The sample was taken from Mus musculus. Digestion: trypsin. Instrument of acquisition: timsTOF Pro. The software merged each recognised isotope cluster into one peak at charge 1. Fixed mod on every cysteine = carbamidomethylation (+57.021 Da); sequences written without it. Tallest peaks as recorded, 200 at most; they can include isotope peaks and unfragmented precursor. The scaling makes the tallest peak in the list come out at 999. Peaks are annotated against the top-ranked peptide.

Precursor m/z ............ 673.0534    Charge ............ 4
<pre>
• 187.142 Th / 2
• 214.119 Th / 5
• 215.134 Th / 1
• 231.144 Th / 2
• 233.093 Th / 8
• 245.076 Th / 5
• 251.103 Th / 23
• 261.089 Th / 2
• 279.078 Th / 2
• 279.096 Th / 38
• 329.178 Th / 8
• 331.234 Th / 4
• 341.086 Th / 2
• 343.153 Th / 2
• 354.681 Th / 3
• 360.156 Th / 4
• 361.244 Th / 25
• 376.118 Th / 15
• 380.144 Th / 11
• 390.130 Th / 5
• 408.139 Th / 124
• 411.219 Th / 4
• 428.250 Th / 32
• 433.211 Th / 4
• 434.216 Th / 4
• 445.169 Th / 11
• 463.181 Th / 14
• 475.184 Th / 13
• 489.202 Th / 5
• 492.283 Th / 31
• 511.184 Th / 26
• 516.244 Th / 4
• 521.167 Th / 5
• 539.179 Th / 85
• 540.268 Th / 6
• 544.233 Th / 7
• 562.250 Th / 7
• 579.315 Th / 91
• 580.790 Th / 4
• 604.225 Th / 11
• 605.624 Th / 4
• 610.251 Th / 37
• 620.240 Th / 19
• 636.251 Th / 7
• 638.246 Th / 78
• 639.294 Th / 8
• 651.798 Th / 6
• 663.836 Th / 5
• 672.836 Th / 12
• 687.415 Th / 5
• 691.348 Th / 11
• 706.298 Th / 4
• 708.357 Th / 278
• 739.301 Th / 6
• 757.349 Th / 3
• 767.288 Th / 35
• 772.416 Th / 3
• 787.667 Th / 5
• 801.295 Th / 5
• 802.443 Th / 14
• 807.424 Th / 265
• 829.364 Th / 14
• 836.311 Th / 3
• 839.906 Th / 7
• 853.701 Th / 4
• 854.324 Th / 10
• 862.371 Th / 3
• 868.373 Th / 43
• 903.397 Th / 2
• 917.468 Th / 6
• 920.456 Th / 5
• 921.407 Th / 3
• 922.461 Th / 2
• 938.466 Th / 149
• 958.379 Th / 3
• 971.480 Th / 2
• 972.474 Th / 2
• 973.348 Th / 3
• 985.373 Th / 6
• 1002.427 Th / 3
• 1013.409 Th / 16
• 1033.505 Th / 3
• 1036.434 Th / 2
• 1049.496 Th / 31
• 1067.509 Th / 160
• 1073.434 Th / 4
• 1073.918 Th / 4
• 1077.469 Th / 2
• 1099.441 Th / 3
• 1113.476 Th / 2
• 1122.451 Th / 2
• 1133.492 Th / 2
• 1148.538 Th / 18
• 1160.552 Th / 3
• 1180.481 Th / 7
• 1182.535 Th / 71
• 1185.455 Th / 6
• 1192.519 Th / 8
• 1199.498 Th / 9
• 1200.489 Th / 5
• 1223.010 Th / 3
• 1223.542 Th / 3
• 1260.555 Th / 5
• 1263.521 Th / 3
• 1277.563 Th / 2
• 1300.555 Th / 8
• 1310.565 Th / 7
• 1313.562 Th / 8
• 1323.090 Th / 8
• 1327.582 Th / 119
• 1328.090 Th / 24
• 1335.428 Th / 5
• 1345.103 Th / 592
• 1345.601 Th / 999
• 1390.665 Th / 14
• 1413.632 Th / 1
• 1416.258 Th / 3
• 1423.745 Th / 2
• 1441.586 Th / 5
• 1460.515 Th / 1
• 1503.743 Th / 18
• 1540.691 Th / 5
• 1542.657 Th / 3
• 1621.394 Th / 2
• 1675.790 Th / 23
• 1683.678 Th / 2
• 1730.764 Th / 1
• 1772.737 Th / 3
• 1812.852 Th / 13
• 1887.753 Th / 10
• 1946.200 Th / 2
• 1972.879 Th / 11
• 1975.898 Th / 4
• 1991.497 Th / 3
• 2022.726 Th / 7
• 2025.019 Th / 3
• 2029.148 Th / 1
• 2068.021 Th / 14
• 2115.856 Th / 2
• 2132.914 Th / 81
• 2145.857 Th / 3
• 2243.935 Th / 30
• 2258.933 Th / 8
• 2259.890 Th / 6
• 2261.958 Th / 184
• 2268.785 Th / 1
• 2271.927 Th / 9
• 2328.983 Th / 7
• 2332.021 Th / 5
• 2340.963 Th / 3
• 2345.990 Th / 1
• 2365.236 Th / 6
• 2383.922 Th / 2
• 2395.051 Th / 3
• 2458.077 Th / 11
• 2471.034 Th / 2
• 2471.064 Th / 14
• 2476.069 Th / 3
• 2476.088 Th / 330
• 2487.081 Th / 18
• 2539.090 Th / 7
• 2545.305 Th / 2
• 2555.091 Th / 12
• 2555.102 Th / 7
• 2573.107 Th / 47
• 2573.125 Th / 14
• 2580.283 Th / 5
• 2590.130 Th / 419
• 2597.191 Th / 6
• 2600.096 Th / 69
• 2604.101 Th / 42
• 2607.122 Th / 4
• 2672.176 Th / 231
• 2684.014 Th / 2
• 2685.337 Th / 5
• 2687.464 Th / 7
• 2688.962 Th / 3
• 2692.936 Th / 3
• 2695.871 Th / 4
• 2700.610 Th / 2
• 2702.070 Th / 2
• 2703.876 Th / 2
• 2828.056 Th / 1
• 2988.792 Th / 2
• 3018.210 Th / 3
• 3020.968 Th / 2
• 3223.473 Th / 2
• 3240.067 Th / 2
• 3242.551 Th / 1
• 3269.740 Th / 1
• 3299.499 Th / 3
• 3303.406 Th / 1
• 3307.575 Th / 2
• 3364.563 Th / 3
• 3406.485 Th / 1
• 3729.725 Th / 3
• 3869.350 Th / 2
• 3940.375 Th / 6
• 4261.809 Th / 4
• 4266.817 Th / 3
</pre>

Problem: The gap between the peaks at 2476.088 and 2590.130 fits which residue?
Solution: The match is asparagine (N): gap 114.042, residue mass 114.043.

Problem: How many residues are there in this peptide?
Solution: The peptide has 22 residues.

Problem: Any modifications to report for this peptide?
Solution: Yes, it bears hydroxyisobutyrylation on K3.

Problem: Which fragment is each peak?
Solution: 331.234 is y3; 687.415 is y6; 802.443 is y7; 917.468 is y8; 1148.538 is y10; 1277.563 is y11; 639.294 is y11^2; 1390.665 is y12; 1503.743 is y13; 540.268 is y14^3; 1675.790 is y15; 1812.852 is y16; 1972.879 is y17; 2132.914 is y18; 2261.958 is y19; 2476.088 is y20; 2590.130 is y21; 214.119 is b2; 428.250 is b3; 1772.737 is b14; 1887.753 is b15; 971.480 is y9-17; 1260.555 is y11-17; 2243.935 is y19-18; 2458.077 is y20-18; 2573.107 is y21-17; 411.219 is b3-17; 1683.678 is b13-18; 2340.963 is b19-18; 1345.103 is p^2; 516.244 is int. LLEC; 1345.601 is p^2 M+1

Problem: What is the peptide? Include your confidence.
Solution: VNK[+86.0368]ECCHGDLLECADDRAELAK
Match probability: 0.90